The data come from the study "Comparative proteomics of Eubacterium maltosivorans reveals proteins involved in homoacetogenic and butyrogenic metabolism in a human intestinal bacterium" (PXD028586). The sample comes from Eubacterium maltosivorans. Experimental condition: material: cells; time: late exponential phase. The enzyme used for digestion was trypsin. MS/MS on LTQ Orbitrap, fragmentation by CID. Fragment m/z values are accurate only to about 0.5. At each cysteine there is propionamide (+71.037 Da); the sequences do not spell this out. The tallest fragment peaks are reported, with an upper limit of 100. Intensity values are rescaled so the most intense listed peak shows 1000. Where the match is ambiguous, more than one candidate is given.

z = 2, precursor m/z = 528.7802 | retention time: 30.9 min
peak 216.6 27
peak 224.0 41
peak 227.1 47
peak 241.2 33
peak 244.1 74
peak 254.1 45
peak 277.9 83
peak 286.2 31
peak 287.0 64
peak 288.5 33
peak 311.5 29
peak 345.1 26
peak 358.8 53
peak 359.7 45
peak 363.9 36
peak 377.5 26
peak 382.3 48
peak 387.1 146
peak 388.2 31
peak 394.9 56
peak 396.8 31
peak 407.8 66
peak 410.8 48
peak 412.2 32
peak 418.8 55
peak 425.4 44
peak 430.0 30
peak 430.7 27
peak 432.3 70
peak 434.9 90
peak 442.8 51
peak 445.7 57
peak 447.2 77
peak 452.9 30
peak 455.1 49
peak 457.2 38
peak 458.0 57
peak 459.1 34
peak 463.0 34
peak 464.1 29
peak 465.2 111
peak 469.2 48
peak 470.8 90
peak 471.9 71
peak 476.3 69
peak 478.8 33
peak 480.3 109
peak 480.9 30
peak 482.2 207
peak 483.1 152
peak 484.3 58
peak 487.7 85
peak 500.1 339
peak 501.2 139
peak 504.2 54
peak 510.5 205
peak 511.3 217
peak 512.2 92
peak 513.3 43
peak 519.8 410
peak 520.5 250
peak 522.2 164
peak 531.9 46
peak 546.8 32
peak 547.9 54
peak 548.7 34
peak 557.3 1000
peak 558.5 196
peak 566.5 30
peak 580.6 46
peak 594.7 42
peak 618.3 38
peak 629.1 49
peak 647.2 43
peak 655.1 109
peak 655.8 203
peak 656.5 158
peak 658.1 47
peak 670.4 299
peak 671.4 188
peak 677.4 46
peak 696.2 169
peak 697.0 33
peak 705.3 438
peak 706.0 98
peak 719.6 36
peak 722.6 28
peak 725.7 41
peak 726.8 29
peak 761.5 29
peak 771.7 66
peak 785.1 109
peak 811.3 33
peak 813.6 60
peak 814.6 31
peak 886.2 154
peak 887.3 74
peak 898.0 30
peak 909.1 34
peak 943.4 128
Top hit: LGDTLPSEPK (confidence 0.99)
Formula: C46H77N11O17 | Monoisotopic mass: 1055.5499 Da | Precursor error: -3.8 ppm | Share of listed intensity explained: 33% | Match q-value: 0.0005 | Protein's organism: Eubacterium maltosivorans
Ion assignments:
y(2)+ 244.1
b(3)+ 286.2
b(4)+ 387.1
b(4)+ M+1 388.2
b(5)-H2O+ 482.2
b(5)+ 500.1
b(5)+ M+1 501.2
parent-H2O++ 519.8
y(5)+ 557.3
y(6)+ 670.4
y(8)+ 886.2
y(8)+ M+1 887.3
y(9)+ 943.4